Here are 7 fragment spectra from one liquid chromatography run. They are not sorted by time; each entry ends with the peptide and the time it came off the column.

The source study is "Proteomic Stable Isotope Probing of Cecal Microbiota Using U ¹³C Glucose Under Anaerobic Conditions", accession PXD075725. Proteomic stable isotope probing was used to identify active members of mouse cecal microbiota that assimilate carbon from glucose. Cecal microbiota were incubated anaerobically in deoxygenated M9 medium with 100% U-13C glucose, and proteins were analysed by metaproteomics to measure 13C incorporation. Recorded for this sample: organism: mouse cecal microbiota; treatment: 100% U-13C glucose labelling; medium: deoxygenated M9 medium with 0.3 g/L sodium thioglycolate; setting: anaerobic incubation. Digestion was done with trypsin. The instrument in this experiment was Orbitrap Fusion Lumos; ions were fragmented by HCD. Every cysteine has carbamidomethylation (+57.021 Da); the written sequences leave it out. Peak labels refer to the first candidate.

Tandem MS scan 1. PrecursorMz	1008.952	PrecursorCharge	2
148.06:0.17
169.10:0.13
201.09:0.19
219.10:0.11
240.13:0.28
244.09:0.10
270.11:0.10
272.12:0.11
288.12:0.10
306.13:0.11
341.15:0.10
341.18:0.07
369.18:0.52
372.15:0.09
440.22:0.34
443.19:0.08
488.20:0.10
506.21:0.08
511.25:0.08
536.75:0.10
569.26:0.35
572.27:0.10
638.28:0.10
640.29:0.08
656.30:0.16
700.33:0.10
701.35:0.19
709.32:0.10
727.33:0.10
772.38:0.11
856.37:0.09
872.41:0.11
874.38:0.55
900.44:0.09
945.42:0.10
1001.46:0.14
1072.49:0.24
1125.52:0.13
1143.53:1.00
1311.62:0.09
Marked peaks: 148.06 is y1, 219.10 is y2, 306.13 is y3, 506.21 is y5, 874.38 is y9, 945.42 is y10, 244.09 is b2, 372.15 is b4, 443.19 is b5, 700.33 is b7, 872.41 is b9, 1001.46 is b10, 1072.49 is b11, 536.75 is b11^2+, 1143.53 is b12, 572.27 is b12^2+, 1311.62 is b14, 201.09 is y2-H2O, 288.12 is y3-H2O, 488.20 is y5-H2O, 856.37 is y9-H2O, 1125.52 is b12-H2O, 169.10 is internal AP, 240.13 is internal AAP, 272.12 is internal AEA, 369.18 is internal EAAP, 440.22 is internal PAAEA, 569.26 is internal PAAEAE
Best match: NEGAAKETAEAAPAAEAESAE (99%)
Recorded at 19.2 min

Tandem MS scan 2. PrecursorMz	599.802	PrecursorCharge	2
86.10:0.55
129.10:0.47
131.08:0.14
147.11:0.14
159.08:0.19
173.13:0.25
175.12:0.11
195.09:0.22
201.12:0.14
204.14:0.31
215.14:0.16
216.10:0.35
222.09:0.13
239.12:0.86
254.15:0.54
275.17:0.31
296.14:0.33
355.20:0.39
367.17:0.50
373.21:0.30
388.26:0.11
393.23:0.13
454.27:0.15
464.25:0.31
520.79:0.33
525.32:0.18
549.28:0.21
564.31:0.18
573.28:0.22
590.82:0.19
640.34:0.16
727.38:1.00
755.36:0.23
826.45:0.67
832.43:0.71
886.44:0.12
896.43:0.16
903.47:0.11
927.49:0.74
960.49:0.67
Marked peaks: 175.12 is y1, 393.23 is y3, 832.43 is y8, 903.47 is y9, 960.49 is y10, 549.28 is y11^2+, 239.12 is b2, 296.14 is b3, 367.17 is b4, 886.44 is y9-NH3, 86.10 is imm(L/I)
Best match: THGAPLGGDAFR (99%)
Probably co-isolated: ASLTVSDHIAGK (2+, m/z 599.82): 147.11 is y1, 159.08 is b2, 204.14 is y2, 275.17 is y3, 373.21 is b4, 388.26 is y4, 525.32 is y5, 640.34 is y6, 727.38 is y7, 826.45 is y8, 927.49 is y9
Recorded at 15.7 min

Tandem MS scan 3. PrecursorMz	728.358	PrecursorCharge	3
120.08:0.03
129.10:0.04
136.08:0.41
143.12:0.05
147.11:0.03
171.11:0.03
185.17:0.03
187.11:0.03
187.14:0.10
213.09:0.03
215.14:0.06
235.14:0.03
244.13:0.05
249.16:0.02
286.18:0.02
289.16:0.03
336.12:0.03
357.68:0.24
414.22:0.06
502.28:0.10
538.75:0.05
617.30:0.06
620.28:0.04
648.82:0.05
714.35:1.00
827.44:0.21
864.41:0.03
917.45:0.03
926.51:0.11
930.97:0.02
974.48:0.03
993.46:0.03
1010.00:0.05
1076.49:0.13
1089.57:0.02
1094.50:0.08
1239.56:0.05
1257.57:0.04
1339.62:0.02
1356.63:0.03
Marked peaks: 289.16 is y3, 502.28 is y5, 617.30 is y6, 714.35 is y7, 357.68 is y7^2+, 827.44 is y8, 414.22 is y8^2+, 926.51 is y9, 1089.57 is y10, 215.14 is b2, 286.18 is b3, 864.41 is b8, 993.46 is b9, 1094.50 is b10, 1257.57 is b11, 1356.63 is b12, 1076.49 is b10-H2O, 1239.56 is b11-H2O, 187.14 is a2, 213.09 is internal PD, 136.08 is imm(Y)
Best match: TLATQEGYETYVIPDNVGGR (99%)
Recorded at 52.1 min

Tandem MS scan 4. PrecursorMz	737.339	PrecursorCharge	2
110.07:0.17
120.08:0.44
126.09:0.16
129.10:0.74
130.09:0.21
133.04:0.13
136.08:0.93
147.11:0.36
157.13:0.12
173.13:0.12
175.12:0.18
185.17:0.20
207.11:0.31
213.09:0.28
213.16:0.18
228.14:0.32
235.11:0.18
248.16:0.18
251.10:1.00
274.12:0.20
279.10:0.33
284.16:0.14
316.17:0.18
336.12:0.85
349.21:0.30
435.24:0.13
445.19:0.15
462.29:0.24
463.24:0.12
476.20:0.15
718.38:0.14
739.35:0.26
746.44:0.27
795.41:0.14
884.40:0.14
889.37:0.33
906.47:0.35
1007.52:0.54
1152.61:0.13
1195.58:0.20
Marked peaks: 147.11 is y1, 248.16 is y2, 349.21 is y3, 462.29 is y4, 746.44 is y7, 906.47 is y8, 1007.52 is y9, 1195.58 is y11, 279.10 is b2, 336.12 is b3, 129.10 is y1-H2O, 130.09 is y1-NH3, 251.10 is a2, 185.17 is internal VL-CO, 213.16 is internal VL, 228.14 is internal QV, 445.19 is internal CGQV, 133.04 is imm(C(cam)), 136.08 is imm(Y)
Best match: DYGMTCGQVLTTK (99%)
Recorded at 33.0 min

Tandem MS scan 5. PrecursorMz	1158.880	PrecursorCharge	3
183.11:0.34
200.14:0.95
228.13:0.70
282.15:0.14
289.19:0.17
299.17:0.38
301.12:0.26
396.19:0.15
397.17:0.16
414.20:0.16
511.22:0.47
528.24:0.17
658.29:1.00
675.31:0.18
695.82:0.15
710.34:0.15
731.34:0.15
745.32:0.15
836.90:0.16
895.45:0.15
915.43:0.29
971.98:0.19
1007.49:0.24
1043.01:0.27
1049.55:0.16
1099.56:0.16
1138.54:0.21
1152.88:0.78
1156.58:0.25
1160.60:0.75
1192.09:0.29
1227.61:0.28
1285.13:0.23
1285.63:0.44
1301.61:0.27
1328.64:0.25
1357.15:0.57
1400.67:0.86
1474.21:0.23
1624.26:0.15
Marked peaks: 289.19 is y3, 710.34 is y6, 895.45 is y8, 1138.54 is y10, 1301.61 is y11, 915.43 is y17^2+, 971.98 is y18^2+, 1007.49 is y19^2+, 1043.01 is y20^2+, 1099.56 is y21^2+, 1156.58 is y22^2+, 1192.09 is y23^2+, 1227.61 is y24^2+, 1285.13 is y25^2+, 1328.64 is y26^2+, 1357.15 is y27^2+, 1400.67 is y28^2+, 1474.21 is y29^2+, 1624.26 is y32^2+, 228.13 is b2, 299.17 is b3, 414.20 is b4, 528.24 is b5, 675.31 is b6, 282.15 is b3-NH3, 396.19 is b4-H2O, 397.17 is b4-NH3, 511.22 is b5-NH3, 658.29 is b6-NH3, 745.32 is b7-NH3, 200.14 is a2, 1152.88 is precursor-H2O^3+, 301.12 is internal ADN, 1285.63 is y25^2+ isotope
Best match: QVADNFSGSDAANLAALSAGEALYNEGKYEEAAK (99%)
Recorded at 73.6 min

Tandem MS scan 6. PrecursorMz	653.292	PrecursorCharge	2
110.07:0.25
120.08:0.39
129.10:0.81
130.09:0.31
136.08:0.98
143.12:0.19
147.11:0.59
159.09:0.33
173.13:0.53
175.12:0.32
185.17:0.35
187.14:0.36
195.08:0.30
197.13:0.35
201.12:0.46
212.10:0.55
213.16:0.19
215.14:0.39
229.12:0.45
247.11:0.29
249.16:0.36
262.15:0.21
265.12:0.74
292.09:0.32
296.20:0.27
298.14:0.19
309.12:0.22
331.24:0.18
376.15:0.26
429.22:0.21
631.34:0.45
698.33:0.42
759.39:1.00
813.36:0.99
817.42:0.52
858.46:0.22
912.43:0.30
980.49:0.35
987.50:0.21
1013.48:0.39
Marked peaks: 175.12 is y1, 262.15 is y2, 698.33 is y5, 813.36 is y6, 912.43 is y7, 1013.48 is y8, 376.15 is b3-H2O, 265.12 is a2, 136.08 is imm(Y)
Best match: EYTVDCYISR (99%)
Recorded at 33.9 min

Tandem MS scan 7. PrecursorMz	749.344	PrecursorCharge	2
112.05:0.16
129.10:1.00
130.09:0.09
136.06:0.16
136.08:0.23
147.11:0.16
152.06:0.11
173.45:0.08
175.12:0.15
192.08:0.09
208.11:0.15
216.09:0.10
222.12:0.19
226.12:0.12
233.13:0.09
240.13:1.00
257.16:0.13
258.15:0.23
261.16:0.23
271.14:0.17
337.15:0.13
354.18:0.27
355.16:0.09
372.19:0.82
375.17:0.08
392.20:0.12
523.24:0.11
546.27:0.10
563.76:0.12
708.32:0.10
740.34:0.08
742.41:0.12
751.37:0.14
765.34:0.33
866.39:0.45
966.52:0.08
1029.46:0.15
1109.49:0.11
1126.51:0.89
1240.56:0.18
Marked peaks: 147.11 is y1, 261.16 is y2, 392.20 is y3, 523.24 is y4, 708.32 is y6, 765.34 is y7, 866.39 is y8, 1029.46 is y9, 1126.51 is y10, 563.76 is y10^2+, 1240.56 is y11, 258.15 is b2, 372.19 is b3, 129.10 is y1-H2O, 130.09 is y1-NH3, 375.17 is y3-NH3, 1109.49 is y10-NH3, 240.13 is b2-H2O, 354.18 is b3-H2O, 355.16 is b3-NH3, 740.34 is precursor-H2O^2+, 136.08 is imm(Y)
Best match: EKNPYTGGQMMNK (99%)
Recorded at 12.6 min